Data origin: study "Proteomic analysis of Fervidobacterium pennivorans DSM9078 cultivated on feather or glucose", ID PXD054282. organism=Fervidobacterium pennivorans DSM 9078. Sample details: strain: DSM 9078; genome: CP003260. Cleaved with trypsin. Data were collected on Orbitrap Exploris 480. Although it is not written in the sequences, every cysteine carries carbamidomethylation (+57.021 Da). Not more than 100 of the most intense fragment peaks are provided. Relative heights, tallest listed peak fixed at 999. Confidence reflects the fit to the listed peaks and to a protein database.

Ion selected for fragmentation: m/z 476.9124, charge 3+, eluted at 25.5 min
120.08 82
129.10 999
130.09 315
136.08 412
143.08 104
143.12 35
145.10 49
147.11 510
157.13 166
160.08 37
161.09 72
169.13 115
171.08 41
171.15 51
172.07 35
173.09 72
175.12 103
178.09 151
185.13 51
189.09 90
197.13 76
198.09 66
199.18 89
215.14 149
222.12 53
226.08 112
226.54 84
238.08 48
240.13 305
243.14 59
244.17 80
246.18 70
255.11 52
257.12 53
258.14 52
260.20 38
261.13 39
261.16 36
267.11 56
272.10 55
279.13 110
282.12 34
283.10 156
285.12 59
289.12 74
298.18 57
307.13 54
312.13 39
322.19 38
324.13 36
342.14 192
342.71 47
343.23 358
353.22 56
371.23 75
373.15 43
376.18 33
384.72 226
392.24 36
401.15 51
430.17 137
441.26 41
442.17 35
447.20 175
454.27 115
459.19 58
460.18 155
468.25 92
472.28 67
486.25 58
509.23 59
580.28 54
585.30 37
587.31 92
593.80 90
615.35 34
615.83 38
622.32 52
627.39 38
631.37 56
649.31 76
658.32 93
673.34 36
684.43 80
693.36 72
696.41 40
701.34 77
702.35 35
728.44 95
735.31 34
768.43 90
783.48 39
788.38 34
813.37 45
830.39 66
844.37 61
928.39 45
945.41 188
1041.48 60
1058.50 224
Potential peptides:
1. IEKLDENDEPVK [very high, 99%]
PTMs: none
Theoretical neutral mass: 1427.7144 Da
Bond coverage: 10 of 11
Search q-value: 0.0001
From protein: NADH:ubiquinone oxidoreductase, NADH-binding (51 kD) subunit (Ferpe_0861, H9UBT2)
Protein's organism: Fervidobacterium pennivorans
Neutral mass: 1427.715 Da
Assigned peaks:
147.11,y1
246.18,y2
343.23,y3
472.28,y4
587.31,y5
830.39,y7
945.41,y8
1058.50,y9
593.80,y10^2+
658.32,y11^2+
243.14,b2
371.23,b3
129.10,y1-18
130.09,y1-17
454.27,y4-18
928.39,y8-17
1041.48,y9-17
649.31,y11-18^2+
353.22,b3-18
215.14,a2
486.25,internal EKLD
Apparently also in the isolation window: AIHEELIK, charge 2, m/z 476.78; its peaks: b2 185.13, y2 260.20, b3 322.19, b5 580.28, y5 631.37, b6 693.36, y6 768.43